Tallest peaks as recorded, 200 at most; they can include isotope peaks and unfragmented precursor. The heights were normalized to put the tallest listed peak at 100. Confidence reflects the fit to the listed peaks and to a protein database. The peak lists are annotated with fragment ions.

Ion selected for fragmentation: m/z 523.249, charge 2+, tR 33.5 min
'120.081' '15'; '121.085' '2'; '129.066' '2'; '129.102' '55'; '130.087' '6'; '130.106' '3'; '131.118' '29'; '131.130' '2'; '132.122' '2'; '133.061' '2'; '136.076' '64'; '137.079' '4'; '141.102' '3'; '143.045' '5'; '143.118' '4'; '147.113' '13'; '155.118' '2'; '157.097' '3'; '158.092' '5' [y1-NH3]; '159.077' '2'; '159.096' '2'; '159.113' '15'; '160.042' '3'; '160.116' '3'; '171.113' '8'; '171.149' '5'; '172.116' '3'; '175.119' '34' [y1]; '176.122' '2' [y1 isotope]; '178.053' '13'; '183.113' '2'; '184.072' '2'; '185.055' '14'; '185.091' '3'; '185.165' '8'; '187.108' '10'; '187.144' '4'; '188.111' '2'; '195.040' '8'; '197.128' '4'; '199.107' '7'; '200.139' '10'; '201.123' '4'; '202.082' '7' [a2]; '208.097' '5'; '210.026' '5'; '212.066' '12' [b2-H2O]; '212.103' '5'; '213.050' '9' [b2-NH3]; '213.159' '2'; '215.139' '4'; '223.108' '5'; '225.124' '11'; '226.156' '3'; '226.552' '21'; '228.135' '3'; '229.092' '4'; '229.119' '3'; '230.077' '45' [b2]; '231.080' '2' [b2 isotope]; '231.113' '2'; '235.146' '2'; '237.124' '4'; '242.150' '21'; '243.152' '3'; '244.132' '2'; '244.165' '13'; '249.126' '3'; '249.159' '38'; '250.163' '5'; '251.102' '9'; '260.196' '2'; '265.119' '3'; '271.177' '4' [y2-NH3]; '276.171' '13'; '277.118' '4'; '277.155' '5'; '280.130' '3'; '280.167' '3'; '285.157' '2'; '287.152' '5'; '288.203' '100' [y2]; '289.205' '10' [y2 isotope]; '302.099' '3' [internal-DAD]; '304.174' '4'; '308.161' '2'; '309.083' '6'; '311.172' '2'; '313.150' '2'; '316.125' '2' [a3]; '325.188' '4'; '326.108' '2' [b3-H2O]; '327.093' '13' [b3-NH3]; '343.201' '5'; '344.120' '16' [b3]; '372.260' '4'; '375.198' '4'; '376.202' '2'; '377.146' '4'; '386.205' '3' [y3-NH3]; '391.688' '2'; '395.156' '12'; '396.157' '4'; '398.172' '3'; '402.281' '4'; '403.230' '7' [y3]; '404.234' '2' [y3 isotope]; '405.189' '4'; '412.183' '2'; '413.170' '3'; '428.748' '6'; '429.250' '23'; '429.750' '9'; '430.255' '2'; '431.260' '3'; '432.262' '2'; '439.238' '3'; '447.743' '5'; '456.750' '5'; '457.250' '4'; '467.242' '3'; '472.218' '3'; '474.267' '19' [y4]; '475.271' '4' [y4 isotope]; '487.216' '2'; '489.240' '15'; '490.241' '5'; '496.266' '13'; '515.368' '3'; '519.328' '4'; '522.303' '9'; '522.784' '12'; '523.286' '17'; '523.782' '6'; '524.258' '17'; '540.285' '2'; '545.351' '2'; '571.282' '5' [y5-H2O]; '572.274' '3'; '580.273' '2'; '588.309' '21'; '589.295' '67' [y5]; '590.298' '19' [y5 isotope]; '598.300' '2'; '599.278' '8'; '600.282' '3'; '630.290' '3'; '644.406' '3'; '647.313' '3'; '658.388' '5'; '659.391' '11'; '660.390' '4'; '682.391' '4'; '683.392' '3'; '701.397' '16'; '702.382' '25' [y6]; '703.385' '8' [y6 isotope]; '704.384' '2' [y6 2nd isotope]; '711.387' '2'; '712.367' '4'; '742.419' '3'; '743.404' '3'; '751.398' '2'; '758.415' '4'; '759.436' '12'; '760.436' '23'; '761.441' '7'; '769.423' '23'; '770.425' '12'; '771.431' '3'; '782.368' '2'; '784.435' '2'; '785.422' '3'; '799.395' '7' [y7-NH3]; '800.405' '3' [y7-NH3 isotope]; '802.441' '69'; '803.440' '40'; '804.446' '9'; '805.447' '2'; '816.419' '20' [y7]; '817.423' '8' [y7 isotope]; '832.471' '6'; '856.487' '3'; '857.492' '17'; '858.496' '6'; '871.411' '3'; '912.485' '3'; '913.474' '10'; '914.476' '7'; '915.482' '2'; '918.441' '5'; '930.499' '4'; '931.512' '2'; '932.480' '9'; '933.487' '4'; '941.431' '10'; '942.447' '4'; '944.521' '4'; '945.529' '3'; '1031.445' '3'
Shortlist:
1. DNNIDADIR (0.99)
PTMs: none; Chemical formula: C41H68N14O18; Theoretical neutral mass: 1044.4836 Da; Intensity explained: 27%; Backbone bonds with an ion: 7 of 8; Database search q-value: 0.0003; From protein: 16S RNA G1207 methylase RsmC (Ferpe_1668, H9UDY3); Species: Fervidobacterium pennivorans; Neutral mass: 1044.483 Da
Probable co-eluting peptide: VSPTNLNGIK [z=2] - y1 147.11, b2 187.11, y2 260.20, y4 431.26, y6 658.39, y7 759.44, y8 856.49

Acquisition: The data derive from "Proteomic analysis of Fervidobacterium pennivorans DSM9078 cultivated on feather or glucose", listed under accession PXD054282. Organism of origin: Fervidobacterium pennivorans DSM 9078. Experimental condition: strain: DSM 9078; genome: CP003260. Protein cleavage by trypsin. These spectra were measured on Orbitrap Exploris 480.